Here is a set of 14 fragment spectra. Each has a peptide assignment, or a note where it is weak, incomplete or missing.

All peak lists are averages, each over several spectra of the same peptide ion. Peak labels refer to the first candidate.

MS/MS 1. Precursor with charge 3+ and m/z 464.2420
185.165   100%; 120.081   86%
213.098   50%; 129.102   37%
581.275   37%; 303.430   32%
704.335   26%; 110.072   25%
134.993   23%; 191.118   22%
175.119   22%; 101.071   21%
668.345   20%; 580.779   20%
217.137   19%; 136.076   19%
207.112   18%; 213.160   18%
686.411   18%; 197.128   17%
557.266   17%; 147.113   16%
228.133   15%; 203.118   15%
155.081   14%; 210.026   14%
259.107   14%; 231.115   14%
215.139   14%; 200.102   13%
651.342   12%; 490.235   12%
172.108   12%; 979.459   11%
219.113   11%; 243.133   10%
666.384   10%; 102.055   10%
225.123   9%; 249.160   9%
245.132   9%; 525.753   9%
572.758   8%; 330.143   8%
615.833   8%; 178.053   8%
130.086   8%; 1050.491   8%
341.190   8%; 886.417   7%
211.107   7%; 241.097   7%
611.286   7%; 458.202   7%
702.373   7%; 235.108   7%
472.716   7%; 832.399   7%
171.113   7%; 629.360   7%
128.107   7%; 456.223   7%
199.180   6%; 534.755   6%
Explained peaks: y2 +HG = 213.098 | y3 +K = 341.190 | y4 +D = 456.223 | y5 +T = 557.266 | y6 +F = 704.335 | y7 +Q = 832.399 | y8 +F = 979.459 | y8(2+) = 490.235 | y9(2+) +A = 525.753 | b2 +LV = 213.160 | y10-18(2+) = 580.779 | y10-17(2+) = 581.275 | a2 = 185.165 | int. QA-28 = 172.108 | int. AF-28 = 191.118 | int. QA = 200.102 | int. AF = 219.113 | int. VQ = 228.133 | imm. Q = 101.071 | imm. H = 110.072 | imm. F = 120.081
ID: LVQAFQFTDKHG (0.99)

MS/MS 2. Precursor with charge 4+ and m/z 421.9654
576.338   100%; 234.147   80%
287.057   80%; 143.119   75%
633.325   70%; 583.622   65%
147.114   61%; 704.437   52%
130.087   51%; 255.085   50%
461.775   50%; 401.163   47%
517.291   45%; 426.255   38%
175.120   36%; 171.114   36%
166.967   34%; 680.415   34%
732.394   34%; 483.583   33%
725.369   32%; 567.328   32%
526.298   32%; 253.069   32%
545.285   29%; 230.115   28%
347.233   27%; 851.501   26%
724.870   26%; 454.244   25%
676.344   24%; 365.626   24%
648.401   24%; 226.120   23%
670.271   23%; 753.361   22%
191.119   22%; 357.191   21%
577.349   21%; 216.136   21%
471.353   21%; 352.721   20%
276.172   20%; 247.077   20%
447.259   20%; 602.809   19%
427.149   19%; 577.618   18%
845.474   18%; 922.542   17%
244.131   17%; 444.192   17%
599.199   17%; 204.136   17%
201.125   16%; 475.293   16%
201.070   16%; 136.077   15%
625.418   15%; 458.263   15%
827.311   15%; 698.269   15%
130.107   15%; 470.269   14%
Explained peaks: y1 +K = 147.114 | y2 +S = 234.147 | y3 +I = 347.233 | y4 +Q = 475.293 | y5 +T = 576.338 | y6 +K = 704.437 | y6(2+) = 352.721 | y7 +F = 851.501 | y7(2+) = 426.255 | y8 +A = 922.542 | y8(2+) = 461.775 | y9(2+) +E = 526.298 | b2 +MD = 247.077 | y1-17 = 130.087 | y2-18 = 216.136 | y4-17 = 458.263 | y9-18(2+) = 517.291 | y5 iso1 = 577.349
ID: MDKC(cam)VEAFKTQISK (0.99)

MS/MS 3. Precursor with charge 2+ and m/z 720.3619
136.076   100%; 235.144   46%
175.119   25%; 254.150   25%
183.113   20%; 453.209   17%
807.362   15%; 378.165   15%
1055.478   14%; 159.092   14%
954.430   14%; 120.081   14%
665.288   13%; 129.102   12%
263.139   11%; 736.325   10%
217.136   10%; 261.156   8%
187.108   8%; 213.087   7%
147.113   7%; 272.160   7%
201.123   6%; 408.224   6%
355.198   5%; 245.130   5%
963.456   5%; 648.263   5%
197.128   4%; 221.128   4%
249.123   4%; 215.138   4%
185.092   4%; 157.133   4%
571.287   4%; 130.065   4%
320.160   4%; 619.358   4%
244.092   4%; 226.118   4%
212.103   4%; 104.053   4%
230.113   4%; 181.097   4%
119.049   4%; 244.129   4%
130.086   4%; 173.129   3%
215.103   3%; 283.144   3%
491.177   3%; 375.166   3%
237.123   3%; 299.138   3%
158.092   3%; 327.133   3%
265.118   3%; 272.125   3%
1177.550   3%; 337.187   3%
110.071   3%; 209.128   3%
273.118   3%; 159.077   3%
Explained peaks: y1 +R = 175.119 | y3 +YD = 453.209 | y5 +PD = 665.288 | y6 +A = 736.325 | y7 +A = 807.362 | y8 +F = 954.430 | y9 +T = 1055.478 | b2 +LS = 201.123 | b3 +A = 272.160 | y1-17 = 158.092 | y2-17 = 273.118 | y5-17 = 648.263 | b2-18 = 183.113 | b3-18 = 254.150 | a2 = 173.129 | int. SA = 159.077 | int. PD-28 = 185.092 | int. LT-18 = 197.128 | int. PD = 213.087 | int. LT = 215.138 | int. TF-28 = 221.128 | int. TF = 249.123 | int. TFA = 320.160 | int. PDYD = 491.177 | imm. F = 120.081 | imm. Y = 136.076
ID: LSALTFAAPDYDR (0.99)

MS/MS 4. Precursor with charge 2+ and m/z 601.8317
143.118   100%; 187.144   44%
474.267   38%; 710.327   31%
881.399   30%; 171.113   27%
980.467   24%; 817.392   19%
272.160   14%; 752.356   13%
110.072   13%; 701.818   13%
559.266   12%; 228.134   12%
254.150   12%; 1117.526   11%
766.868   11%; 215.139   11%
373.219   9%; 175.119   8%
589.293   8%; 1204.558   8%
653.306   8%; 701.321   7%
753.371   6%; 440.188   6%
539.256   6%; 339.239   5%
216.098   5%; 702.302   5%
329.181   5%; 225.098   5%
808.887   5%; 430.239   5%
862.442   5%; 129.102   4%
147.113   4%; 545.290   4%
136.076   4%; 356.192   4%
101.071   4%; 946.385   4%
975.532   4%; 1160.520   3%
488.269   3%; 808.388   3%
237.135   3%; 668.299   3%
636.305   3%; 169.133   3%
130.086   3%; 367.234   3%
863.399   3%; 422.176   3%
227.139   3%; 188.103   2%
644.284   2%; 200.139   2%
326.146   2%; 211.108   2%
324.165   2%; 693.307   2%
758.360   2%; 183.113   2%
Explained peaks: y1 +K = 147.113 | y7 = 862.442 | y8 +L = 975.532 | y8(2+) = 488.269 | y9(2+) +N = 545.290 | b2 +LN = 228.134 | y1-18 = 129.102 | y1-17 = 130.086 | y3-17 = 329.181 | b2-17 = 211.108 | a2 = 200.139 | imm. Q = 101.071
ID: LNLC(cam)DKLAQK (0.90)

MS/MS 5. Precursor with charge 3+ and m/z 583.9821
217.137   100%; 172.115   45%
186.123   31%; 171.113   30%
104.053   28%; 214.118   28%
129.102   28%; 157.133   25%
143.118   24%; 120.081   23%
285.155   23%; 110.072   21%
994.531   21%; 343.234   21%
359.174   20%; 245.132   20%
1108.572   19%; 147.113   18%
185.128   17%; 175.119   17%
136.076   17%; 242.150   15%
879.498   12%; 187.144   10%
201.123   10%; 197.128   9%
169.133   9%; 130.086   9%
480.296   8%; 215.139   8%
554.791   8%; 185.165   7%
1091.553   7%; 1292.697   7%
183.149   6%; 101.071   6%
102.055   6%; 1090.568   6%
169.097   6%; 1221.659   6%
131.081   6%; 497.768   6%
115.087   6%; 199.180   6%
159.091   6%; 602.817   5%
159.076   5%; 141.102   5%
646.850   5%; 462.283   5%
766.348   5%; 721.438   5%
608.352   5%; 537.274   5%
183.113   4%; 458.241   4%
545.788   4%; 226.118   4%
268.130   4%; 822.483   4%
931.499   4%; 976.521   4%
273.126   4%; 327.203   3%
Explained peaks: y1 +K = 147.113 | y3 +PV = 343.234 | y4 +H = 480.296 | y5 +Q = 608.352 | y6 +L = 721.438 | y7 +T = 822.483 | y8 +G = 879.498 | y9 +N(deam) = 994.531 | y9(2+) = 497.768 | y10 +N = 1108.572 | y10(2+) = 554.791 | y11 +L = 1221.659 | y12 +A = 1292.697 | y12(2+) = 646.850 | b2 +MI = 245.132 | b3 +N = 359.174 | b4 +V = 458.241 | y1-18 = 129.102 | y1-17 = 130.086 | y4-18 = 462.283 | y9-18 = 976.521 | y10-18 = 1090.568 | y10-17 = 1091.553 | y10-18(2+) = 545.788 | y11-17(2+) = 602.817 | a2 = 217.137 | int. GT-28 = 131.081 | int. VA-28 = 143.118 | int. AL-28 = 157.133 | int. GT = 159.076 | int. PV-28 = 169.133 | int. VA = 171.113 | int. AL = 185.128 | int. NV-28 = 186.123 | int. TL-28 = 187.144 | int. PV = 197.128 | int. NV = 214.118 | int. TL = 215.139 | int. LQ = 242.150 | int. NVA = 285.155 | int. INV = 327.203 | imm. Q = 101.071 | imm. M = 104.053 | imm. H = 110.072
ID: MINVALNN(deam)GTLQHPVK (0.99)

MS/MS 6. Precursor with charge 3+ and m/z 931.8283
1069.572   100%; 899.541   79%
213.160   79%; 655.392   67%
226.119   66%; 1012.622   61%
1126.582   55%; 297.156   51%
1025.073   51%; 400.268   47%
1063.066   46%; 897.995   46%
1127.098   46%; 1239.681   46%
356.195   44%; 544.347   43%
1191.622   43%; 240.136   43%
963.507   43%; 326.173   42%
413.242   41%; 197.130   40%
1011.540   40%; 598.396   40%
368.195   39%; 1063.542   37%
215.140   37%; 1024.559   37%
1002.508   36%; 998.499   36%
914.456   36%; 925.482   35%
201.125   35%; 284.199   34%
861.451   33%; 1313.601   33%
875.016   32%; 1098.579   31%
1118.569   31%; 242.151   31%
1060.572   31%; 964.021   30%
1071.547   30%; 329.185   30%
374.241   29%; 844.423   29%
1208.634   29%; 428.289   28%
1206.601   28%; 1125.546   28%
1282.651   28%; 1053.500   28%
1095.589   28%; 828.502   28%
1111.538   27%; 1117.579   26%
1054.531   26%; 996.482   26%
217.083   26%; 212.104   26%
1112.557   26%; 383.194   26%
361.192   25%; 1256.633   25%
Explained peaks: y4 = 374.241 | y6 +GI = 544.347 | y9 +NAV = 828.502 | y10 +A = 899.541 | y11 +L = 1012.622 | y18(2+) = 897.995 | y19(2+) +M = 963.507 | y21(2+) +PD = 1069.572 | y22(2+) +N(deam) = 1127.098 | b2 +LV = 213.160 | b3 +A = 284.199 | b4 +E = 413.242 | y21-18(2+) = 1060.572 | y22-17(2+) = 1118.569 | y25-17(2+) = 1282.651 | int. IGA = 242.151 | int. AEK = 329.185 | int. ANAV = 356.195 | y19(2+) iso1 = 964.021
ID: LVAEKN(deam)PDMPADELEKLANAVGIGAVK (0.90)

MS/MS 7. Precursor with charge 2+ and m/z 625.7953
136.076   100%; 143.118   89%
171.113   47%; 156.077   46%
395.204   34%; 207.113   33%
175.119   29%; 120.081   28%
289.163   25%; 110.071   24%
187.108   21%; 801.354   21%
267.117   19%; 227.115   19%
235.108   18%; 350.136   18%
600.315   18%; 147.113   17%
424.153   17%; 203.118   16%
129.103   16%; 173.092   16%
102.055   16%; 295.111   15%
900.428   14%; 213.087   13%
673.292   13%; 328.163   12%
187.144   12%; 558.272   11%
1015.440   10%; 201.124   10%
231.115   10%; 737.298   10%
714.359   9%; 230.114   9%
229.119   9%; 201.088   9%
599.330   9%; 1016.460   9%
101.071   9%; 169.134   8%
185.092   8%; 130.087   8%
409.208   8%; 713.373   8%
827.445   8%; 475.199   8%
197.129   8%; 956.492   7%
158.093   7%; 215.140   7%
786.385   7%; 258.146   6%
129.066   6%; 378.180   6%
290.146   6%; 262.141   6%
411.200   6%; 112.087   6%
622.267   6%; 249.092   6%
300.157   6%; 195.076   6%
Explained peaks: y1 +R = 175.119 | y2 +N(deam) = 290.146 | y5 +PVN = 600.315 | y6 +N = 714.359 | y7 +I = 827.445 | y8 +E = 956.492 | b2 +M(ox)F = 295.111 | b3 +E = 424.153 | y1-17 = 158.093 | b2-64 = 231.115 | a2 = 267.117 | imm. E = 102.055 | imm. R-17 = 112.087 | imm. F = 120.081
ID: M(ox)FEINPVNN(deam)R (0.45); alternatively M(ox)FEINPVN(deam)NR (0.45); alternatively M(ox)FEIN(deam)PVNNR (0.10)
Localization is not certain.

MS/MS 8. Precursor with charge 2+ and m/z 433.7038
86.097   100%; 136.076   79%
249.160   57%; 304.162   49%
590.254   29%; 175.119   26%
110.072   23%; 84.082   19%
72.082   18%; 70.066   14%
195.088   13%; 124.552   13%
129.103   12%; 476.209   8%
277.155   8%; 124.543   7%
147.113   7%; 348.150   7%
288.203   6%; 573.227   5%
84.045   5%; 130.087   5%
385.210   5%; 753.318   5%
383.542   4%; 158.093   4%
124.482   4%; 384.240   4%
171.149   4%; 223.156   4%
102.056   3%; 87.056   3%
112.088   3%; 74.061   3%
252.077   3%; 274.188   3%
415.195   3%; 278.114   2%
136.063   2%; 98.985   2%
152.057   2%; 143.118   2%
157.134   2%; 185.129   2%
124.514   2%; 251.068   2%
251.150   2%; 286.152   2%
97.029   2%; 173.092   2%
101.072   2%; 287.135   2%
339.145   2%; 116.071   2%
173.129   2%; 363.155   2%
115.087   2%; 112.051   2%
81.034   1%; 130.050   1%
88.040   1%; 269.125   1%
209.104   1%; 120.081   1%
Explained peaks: y1 +R = 175.119 | y2 +E = 304.162 | y4 +GD = 476.209 | y5 +N = 590.254 | y6 +Y = 753.318 | b2 +LY = 277.155 | y1-17 = 158.093 | y2-18 = 286.152 | y2-17 = 287.135 | y5-17 = 573.227 | a2 = 249.160 | int. YN = 278.114 | imm. E-18 = 84.045 | imm. L/I = 86.097 | imm. N = 87.056 | imm. D = 88.040 | imm. E = 102.056 | imm. R-17 = 112.088 | imm. Y = 136.076
ID: LYNGDER (0.99)

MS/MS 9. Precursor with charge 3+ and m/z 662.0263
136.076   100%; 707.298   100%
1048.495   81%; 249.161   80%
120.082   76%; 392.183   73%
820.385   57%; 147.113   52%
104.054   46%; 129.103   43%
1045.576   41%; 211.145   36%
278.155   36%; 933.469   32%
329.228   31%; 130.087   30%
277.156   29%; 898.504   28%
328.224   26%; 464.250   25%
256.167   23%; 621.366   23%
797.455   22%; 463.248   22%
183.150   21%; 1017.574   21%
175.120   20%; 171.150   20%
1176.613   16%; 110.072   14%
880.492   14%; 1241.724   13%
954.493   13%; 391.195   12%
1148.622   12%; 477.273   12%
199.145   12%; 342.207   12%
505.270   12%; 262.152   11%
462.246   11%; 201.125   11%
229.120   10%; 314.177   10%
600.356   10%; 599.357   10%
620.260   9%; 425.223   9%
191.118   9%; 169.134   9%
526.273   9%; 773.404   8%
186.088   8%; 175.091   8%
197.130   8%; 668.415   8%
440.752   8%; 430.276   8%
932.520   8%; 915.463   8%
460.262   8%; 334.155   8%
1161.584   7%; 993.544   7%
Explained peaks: y1 +K = 147.113 | y8 = 932.520 | y11 +PVI = 1241.724 | y11(2+) = 621.366 | y1-18 = 129.103 | y1-17 = 130.087 | a2 = 175.091 | imm. M = 104.054
ID: MANQANIPVITLDRQATK (0.60)

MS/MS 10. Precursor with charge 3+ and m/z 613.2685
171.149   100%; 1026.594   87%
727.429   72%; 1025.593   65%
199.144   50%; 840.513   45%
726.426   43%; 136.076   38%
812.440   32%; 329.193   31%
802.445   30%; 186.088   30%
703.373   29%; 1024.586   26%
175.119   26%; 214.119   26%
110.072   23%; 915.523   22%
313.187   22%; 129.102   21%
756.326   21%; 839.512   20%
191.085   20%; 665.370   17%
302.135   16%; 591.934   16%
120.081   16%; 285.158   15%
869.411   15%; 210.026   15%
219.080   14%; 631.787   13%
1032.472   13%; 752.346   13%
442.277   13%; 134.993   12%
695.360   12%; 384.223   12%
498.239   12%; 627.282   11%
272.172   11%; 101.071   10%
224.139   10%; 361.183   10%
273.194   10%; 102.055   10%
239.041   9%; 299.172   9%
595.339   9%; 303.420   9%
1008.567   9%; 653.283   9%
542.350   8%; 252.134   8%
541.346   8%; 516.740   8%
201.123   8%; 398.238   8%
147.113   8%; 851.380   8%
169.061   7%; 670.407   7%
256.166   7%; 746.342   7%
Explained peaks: y1 +R = 175.119 | y3 +GE = 361.183 | y4 +H = 498.239 | y5 +E = 627.282 | y6 +E = 756.326 | y7 +L = 869.411 | y8 +Y = 1032.472 | y8(2+) = 516.740 | y10(2+) +TE = 631.787 | b2 +M(ox)A = 219.080 | a2 = 191.085 | parent-64(3+) = 591.934 | imm. E = 102.055 | imm. H = 110.072 | imm. Y = 136.076
ID: M(ox)AEDLTEYLEEHGER (0.99)

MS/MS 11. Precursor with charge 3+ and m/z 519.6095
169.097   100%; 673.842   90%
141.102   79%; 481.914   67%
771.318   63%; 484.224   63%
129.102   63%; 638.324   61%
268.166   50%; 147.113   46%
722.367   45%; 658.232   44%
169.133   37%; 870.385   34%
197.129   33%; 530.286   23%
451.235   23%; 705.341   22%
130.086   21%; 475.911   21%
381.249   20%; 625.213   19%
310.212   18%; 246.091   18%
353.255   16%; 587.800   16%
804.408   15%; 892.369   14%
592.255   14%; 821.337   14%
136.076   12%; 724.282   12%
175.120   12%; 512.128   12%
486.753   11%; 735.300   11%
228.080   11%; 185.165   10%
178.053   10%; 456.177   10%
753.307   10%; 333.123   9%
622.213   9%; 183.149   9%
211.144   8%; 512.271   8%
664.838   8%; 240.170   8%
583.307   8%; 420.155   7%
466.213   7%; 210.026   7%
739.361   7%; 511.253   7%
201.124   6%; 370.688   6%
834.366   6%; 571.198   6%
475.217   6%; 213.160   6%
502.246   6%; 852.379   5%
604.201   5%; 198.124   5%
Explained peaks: y1 +R = 175.120 | y9(2+) = 530.286 | y10(2+) +D = 587.800 | y11(2+) +T = 638.324 | y12(2+) +A = 673.842 | y13(2+) +P = 722.367 | y13(3+) = 481.914 | b2 +LP = 211.144 | y12-18(2+) = 664.838 | a2 = 183.149
ID: LPATDNASLNTQRR (0.90)

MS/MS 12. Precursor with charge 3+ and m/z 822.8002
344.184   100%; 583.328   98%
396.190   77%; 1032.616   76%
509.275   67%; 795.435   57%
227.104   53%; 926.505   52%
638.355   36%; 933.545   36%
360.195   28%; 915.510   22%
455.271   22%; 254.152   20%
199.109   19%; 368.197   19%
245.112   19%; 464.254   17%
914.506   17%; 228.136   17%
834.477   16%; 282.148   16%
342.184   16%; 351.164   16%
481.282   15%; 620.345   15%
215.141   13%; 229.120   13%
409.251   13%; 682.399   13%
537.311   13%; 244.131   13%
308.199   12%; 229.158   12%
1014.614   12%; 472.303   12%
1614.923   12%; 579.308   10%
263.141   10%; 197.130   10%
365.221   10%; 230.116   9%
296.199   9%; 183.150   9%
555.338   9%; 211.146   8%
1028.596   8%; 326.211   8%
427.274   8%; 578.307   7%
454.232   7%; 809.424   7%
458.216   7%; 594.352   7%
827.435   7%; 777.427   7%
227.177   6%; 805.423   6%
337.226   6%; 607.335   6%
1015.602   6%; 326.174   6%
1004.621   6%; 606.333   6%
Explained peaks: y10 = 1028.596 | b2 +LT = 215.141 | b4 +PP = 409.251 | b5 +Q = 537.311 | b14(2+) = 777.427 | b17(2+) +KLA = 933.545 | b2-18 = 197.130
ID: LTPPQISTLMRISDKLAGINAAR (0.90)

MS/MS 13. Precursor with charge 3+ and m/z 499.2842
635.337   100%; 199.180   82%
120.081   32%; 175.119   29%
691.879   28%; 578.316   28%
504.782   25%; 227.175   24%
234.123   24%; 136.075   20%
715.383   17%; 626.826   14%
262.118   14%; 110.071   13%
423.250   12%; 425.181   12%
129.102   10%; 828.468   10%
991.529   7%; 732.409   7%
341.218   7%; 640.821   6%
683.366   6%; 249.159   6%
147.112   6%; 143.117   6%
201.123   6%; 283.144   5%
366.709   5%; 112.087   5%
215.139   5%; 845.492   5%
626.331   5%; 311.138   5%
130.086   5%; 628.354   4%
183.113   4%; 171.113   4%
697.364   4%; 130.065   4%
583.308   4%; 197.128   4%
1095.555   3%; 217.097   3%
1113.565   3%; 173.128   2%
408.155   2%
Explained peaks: y1 +R = 175.119 | y6 = 732.409 | y6(2+) = 366.709 | y7 +I = 845.492 | y7(2+) = 423.250 | y8(2+) +Y = 504.782 | y9(2+) +F = 578.316 | y10(2+) +N = 635.337 | y11(2+) +L = 691.879 | b2 +LL = 227.175 | b3 +N = 341.218 | y5-17 = 628.354 | y6-17 = 715.383 | y7-17 = 828.468 | y8-17 = 991.529 | y10-18(2+) = 626.331 | y10-17(2+) = 626.826 | y11-17(2+) = 683.366 | a2 = 199.180 | int. IS-28 = 173.128 | int. IS-18 = 183.113 | int. IS = 201.123 | int. NF-28 = 234.123 | int. NF = 262.118 | int. FY-28 = 283.144 | int. FY = 311.138 | int. NFY = 425.181 | imm. R-17 = 112.087 | imm. F = 120.081 | imm. Y = 136.075
ID: LLNFYISSNLRR (0.99)

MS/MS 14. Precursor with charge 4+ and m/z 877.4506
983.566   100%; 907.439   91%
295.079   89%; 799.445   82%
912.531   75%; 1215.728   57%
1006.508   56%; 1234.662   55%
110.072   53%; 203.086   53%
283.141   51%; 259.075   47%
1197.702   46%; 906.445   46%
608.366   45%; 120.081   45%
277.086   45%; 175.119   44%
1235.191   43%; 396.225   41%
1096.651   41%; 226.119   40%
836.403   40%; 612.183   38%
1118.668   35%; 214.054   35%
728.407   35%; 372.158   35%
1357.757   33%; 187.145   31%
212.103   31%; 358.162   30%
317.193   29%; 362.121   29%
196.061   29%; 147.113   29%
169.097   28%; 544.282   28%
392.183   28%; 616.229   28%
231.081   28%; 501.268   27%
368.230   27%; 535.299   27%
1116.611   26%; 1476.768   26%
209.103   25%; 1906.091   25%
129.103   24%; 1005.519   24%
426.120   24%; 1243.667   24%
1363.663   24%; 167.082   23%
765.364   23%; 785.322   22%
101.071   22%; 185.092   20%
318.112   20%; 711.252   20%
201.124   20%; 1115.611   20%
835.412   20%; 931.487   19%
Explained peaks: y1 +K = 147.113 | y4 +PQE = 501.268 | y6 +AR = 728.407 | y7 +A = 799.445 | y8 +L = 912.531 | y9 +A = 983.566 | y10 +L = 1096.651 | y11 +T = 1197.702 | y18 = 1906.091 | b2 +M(ox)M(ox) = 295.079 | b3 +M = 426.120 | b5 +GE = 612.183 | b6 +V = 711.252 | y1-18 = 129.103 | b2-64 = 231.081 | b3-64 = 362.121 | int. MGE = 318.112 | imm. Q = 101.071 | imm. H = 110.072
ID: M(ox)M(ox)MGEVQSLPSAGLHPALQDALTLALAARPQEK (0.75); alternatively MM(ox)M(ox)GEVQSLPSAGLHPALQDALTLALAARPQEK (0.05); alternatively M(ox)MM(ox)GEVQSLPSAGLHPALQDALTLALAARPQEK (0.05)
Localization is not certain.

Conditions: In terms of species, the sample is from Escherichia coli. Spectra were acquired by HCD fragmentation.